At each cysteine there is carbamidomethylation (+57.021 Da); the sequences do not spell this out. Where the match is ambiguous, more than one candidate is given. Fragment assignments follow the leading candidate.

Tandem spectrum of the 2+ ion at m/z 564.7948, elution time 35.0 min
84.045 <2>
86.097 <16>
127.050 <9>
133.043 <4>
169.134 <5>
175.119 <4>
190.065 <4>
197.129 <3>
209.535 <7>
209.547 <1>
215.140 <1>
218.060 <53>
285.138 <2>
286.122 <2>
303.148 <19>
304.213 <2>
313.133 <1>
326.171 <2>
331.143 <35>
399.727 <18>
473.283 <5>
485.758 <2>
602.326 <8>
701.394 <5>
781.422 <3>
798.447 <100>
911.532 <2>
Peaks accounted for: y7 798.447, b2 218.060, b3 331.143, a3 303.148, y7^2 399.727, imm(L/I) 86.097, y5 602.326, y6 701.394, y4 473.283, int. PV-CO 169.134, a2 190.065, y1 175.119, a1 133.043, int. PV 197.129, y7-NH3 781.422, y8 911.532, int. PVE 326.171, imm(E-H2O) 84.045, b3-H2O 313.133
Match: CGIPVENAIR - 99%
Mods: only the fixed ones
Calculated mass: 1127.5757 Da
Precursor error: -0.6 ppm
Share of listed intensity explained: 92%
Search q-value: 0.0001
Protein: Chaperone protein DnaK2 (dnaK2, P22358)

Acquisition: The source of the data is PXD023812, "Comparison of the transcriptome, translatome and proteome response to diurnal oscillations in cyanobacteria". Origin (species): Synechocystis sp. PCC 6803 substr. GT-I. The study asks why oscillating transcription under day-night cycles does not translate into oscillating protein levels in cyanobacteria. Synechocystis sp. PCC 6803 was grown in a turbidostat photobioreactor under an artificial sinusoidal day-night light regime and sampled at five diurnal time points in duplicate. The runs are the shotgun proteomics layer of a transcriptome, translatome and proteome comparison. Sample conditions: strain: PCC 6803 substrain GT-I; material: cells; medium: BG-11; setting: turbidostat photobioreactor, artificial day-night light regime, 7% CO2. Protein cleavage by trypsin. Tandem mass spectra were obtained on Q Exactive HF by means of HCD fragmentation.